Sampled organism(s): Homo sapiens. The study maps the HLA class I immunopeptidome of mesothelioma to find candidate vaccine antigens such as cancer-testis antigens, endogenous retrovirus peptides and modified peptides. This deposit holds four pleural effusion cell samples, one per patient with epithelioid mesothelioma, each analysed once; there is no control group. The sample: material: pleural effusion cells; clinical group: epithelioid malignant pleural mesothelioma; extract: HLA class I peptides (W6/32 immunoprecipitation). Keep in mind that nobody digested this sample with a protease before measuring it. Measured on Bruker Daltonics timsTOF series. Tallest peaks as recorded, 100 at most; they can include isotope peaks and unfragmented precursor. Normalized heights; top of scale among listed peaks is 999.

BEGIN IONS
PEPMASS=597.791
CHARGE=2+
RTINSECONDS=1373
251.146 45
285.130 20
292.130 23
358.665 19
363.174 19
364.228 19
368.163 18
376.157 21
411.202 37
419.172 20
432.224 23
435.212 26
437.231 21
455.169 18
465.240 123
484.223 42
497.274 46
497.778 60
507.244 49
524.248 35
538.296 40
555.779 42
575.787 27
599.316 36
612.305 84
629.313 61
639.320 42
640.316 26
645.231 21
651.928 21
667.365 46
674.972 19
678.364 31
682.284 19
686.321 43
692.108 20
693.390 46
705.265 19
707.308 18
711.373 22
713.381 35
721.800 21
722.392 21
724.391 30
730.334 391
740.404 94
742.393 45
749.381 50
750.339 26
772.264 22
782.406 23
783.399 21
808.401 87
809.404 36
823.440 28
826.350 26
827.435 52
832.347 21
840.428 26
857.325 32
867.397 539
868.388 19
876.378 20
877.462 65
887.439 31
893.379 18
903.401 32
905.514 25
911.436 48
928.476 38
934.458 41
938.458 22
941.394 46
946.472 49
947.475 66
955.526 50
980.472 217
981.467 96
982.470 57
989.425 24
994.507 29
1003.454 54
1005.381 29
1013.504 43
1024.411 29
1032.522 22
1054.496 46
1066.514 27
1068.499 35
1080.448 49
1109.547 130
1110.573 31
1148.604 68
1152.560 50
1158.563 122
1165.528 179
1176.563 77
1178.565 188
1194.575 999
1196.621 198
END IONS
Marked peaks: y4 at 455.17, y5++ +K at 292.13, y6 +F at 730.33, y7 +H at 867.40, y8 +L at 980.47, b4 at 465.24, b5 +F at 612.31, b6 +K at 740.40, b7 +S at 827.44, b9 +EG at 1013.50, b9++ at 507.24, b6-H2O at 722.39, b8-H2O at 938.46, precursor at 1194.58, internal VLHF at 497.27, y7 13C at 868.39, y8 13C at 981.47, y8 13C2 at 982.47
Call: DVLHFKSEGY
Match confidence: near certain
Modified residues: none | Theoretical neutral mass: 1193.5717 Da | Share of listed intensity explained: 45% | Backbone bonds with an ion: 7 of 9 | Protein match: Pannexin-1 (PANX1, Q96RD7) | Location: 316-325 | Species: Homo sapiens | Precursor neutral mass: 1193.567 Da | Order taken from the database: D1-V2, E8-G9